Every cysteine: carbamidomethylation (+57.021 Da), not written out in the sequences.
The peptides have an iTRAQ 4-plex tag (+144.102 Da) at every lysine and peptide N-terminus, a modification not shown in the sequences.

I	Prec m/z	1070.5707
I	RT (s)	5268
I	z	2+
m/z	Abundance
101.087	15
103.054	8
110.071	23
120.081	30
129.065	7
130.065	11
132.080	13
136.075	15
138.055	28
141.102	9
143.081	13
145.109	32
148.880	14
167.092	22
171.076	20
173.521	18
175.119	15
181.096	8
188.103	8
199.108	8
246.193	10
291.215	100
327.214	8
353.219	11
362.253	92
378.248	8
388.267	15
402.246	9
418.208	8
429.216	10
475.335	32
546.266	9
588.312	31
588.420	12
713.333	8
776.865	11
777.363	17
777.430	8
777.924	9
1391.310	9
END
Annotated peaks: 136.075: Imm-Y; 145.109: tag ion; 291.215: y1; 362.253: y2; 475.335: y3; 588.312: b4; 588.420: y4; 776.865: b11++; 777.363: b11++ 13C
Leading candidate: TLNDMRQEYEQLIAK
Confidence: 90%
Alternative assignments: n/a
Molecular formula: C87[13C]6H154N24[15N]2O29S | Matched intensity: 46% | Backbone bonds with an ion: 5 of 14 | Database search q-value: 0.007 | Observed mass: 2139.127 Da | Stretches of unproven order: T1-D4, M5-Q11

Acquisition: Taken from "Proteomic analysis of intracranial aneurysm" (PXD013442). Source organism: Homo sapiens. Cleaved with trypsin. For these measurements the instrument was LTQ Orbitrap and fragmentation was done by HCD.